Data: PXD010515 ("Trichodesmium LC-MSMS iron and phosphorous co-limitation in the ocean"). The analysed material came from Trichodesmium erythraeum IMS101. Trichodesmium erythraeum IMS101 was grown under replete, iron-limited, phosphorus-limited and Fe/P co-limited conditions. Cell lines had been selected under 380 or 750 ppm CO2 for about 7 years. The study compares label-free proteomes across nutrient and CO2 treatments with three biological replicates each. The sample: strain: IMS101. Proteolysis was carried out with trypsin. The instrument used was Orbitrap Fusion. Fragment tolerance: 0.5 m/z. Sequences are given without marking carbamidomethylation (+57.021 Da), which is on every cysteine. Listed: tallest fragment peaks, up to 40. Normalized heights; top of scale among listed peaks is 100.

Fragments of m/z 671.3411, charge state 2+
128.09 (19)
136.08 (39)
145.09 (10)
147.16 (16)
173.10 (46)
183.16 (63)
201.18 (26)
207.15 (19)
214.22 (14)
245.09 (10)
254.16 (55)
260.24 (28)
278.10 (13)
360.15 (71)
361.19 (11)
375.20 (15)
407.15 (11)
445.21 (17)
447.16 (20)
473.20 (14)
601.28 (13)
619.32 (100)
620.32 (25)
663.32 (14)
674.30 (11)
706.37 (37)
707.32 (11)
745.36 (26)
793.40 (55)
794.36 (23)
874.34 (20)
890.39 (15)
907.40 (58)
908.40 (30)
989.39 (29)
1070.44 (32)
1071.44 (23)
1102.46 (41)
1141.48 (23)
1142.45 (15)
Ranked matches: {"VTAYNSSPFDIK": "99%"}
Modifications: none; Error: +4.8 ppm; Backbone bonds with an ion: 9 of 11; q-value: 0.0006; Protein match: Inositol-1-monophosphatase (Tery_0756, Q117Z0); Taxon: Trichodesmium erythraeum
Assigned peaks:
  147.16 y1 +K
  260.24 y2 +I
  375.20 y3 +D
  619.32 y5 +PF
  706.37 y6 +S
  793.40 y7 +S
  907.40 y8 +N
  1070.44 y9 +Y
  1141.48 y10 +A
  201.18 b2 +VT
  601.28 y5-H2O
  890.39 y8-NH3
  445.21 y8-H2O++
  183.16 b2-H2O
  254.16 b3-H2O
  173.10 a2
  407.15 a4
  663.32 prec-NH3++
  136.08 imm Y
  620.32 y5 isotope
  707.32 y6 isotope
  794.36 y7 isotope
  908.40 y8 isotope
  1071.44 y9 isotope
  1142.45 y10 isotope